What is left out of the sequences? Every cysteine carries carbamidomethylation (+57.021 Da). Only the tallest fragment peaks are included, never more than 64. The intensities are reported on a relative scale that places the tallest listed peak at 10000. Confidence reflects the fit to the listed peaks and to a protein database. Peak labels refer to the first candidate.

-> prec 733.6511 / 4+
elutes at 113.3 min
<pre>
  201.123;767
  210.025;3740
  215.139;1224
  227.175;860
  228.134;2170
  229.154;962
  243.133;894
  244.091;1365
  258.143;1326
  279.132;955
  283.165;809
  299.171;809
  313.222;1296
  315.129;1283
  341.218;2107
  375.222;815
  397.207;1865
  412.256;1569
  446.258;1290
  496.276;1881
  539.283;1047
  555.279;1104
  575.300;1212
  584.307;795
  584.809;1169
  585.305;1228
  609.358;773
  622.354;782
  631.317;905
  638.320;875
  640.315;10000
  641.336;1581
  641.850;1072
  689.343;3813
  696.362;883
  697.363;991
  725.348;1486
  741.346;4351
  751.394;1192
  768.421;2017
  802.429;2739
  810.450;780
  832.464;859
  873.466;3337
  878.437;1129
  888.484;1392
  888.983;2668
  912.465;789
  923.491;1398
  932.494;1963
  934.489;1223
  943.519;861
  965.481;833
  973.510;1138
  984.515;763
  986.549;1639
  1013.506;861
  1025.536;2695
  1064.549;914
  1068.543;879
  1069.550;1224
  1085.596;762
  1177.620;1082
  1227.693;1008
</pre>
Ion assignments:
mz,ion
689.34,y6
873.47,y8
802.43,y7
1025.54,y20++
228.13,b3
341.22,b4
768.42,b8
932.49,y18++
986.55,y9
412.26,internal ILAN
923.49,b19++
258.14,y2-H2O
313.22,a4
446.26,y4
315.13,internal ANE
575.30,y5
751.39,b8-NH3
973.51,y19-NH3++
1227.69,y12
375.22,y3
299.17,internal LAN
622.35,b7-NH3
810.45,y16++
Ranking: {"IGGILANELSVDEAALHAAVIAINEAVEK isolated at M+1": 0.90}
Modified residues: none
Intensity explained: 39%
Cleavages seen: 15 of 28
Measured neutral mass: 2930.575 Da (M+1 peak)
Residues the ladder does not order: I1-G3, L5-E8, S10-V11, D12-E13, A14-H17, V27-K29

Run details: Sample species: Homo sapiens. Sample conditions: material: lung tissue; clinical group: adjacent non-malignant lung tissue; method: nanoLC-MS/MS, Q Exactive Plus, data-dependent, label-free. Cleaved with trypsin. Tandem mass spectra were obtained by HCD.